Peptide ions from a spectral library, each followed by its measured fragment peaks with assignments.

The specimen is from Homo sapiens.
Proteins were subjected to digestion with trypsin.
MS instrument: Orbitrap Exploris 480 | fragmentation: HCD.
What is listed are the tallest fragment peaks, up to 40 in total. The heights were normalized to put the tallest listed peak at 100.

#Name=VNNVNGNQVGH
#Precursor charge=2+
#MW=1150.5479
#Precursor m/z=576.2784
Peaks
110.0706 (34) <Imm-H>
129.1015 (44)
130.0859 (7)
147.1118 (13)
156.0758 (48) <y1>
169.0960 (22)
175.1185 (7)
186.1227 (38) <a2>
197.0913 (22) <b2-17>
212.0653 (9)
213.0974 (72) <y2>
214.1178 (100) <b2>
226.1543 (24)
229.0919 (32) <internal-NN>
244.1627 (12)
300.1662 (8) <a3>
311.1335 (27) <b3-17>
312.1660 (33) <y3>
328.1598 (67) <b3>
365.1798 (21)
397.1452 (7)
399.2345 (8)
414.1689 (17) <internal-NGNQ>
423.1986 (9) <y4-17>
440.2232 (10) <y4>
496.2148 (8)
513.2379 (12)
554.2626 (8) <y5>
568.2927 (7)
611.2857 (34) <y6>
691.2752 (9)
708.3042 (25) <y7-17>
725.3286 (73) <y7>
736.2947 (8)
807.3718 (8) <y8-17>
824.3952 (21) <y8>
865.3677 (10)
921.4001 (9)
938.4402 (19) <y9>
1063.4543 (12)
END
Estimated probability: 0.99